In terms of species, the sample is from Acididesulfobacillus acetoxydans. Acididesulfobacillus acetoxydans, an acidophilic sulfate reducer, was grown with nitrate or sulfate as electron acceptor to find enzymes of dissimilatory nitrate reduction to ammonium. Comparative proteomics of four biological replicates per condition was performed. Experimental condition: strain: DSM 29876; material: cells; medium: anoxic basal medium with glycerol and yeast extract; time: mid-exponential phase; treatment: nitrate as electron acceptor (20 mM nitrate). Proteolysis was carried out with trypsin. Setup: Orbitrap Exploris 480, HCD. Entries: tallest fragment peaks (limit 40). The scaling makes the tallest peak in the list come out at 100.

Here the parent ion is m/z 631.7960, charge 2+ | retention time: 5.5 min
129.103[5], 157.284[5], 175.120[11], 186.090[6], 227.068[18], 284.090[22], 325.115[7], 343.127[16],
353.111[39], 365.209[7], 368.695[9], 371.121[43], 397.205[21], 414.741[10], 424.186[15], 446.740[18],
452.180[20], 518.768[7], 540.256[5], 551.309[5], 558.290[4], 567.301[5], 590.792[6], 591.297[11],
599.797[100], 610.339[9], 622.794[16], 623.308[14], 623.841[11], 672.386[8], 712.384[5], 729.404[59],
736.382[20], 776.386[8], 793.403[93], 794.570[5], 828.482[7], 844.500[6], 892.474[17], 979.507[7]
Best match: EN[Ammonia-loss]GSVGGQM[Oxidation]TKR
Estimated confidence: favoured
Marked peaks:
175.120	y1
186.090	int. GQ
227.068	b2
284.090	b3
343.127	a4
353.111	b4-H2O
365.209	y7-CH4SO 2+
368.695	y6 2+
371.121	b4
397.205	y7 2+
414.741	y8-CH4SO 2+
446.740	y8 2+
452.180	b5-H2O
518.768	y10 2+
599.797	p-CH4SO 2+
622.794	p-H2O 2+
672.386	y6-CH4SO
729.404	y7-CH4SO
736.382	y6
793.403	y7
892.474	y8
979.507	y9